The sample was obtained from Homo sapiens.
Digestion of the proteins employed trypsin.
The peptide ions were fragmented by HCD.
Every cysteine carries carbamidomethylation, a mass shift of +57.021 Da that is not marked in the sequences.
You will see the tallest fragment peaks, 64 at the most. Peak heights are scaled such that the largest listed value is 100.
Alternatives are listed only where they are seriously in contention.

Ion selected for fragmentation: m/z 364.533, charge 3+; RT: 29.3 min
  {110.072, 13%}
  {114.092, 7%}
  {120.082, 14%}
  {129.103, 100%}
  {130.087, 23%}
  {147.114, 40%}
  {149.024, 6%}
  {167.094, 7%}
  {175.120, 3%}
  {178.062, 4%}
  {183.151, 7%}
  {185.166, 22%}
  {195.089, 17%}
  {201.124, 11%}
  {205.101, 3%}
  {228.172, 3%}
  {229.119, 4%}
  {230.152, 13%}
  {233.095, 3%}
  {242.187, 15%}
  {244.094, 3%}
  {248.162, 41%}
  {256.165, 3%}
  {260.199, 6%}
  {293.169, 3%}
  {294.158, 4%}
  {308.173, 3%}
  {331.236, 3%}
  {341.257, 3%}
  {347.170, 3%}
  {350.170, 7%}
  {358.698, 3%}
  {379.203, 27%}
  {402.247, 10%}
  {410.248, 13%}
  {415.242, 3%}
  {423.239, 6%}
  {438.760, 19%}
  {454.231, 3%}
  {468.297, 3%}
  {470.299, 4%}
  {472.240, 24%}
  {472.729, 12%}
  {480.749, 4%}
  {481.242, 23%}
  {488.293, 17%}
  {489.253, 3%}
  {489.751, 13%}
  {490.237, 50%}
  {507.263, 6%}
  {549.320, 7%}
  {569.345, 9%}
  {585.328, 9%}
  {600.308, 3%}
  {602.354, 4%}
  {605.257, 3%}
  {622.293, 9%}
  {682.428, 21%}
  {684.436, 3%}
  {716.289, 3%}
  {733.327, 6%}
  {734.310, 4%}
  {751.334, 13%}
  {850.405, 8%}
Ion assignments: y1 147.114, y2 248.162, y3 379.203, y4 507.263, y5 622.293, y6 751.334, y7 850.405, y8 2+ 489.751, b2 242.187, b3 341.257, b4 470.299, b5 585.328, b5 2+ 293.169, y1-H2O 129.103, y1-NH3 130.087, y2-H2O 230.152, y4-H2O 489.253, y4-NH3 490.237, y6-H2O 733.327, y6-NH3 734.310, y8-H2O 2+ 480.749, y8-NH3 2+ 481.242, VQ[Deamidated]-CO internal 201.124, MT-CO internal 205.101, KV internal 228.172, VQ[Deamidated] internal 229.119, MT internal 233.095, DQ internal 244.094, KVQ[Deamidated]D internal 472.240
Leading candidate: LKVQ[Deamidated]DQMTK 99%
Intensity explained: 63%; Backbone bonds with an ion: 8 of 8; Taxon: Homo sapiens; Residues the ladder does not order: none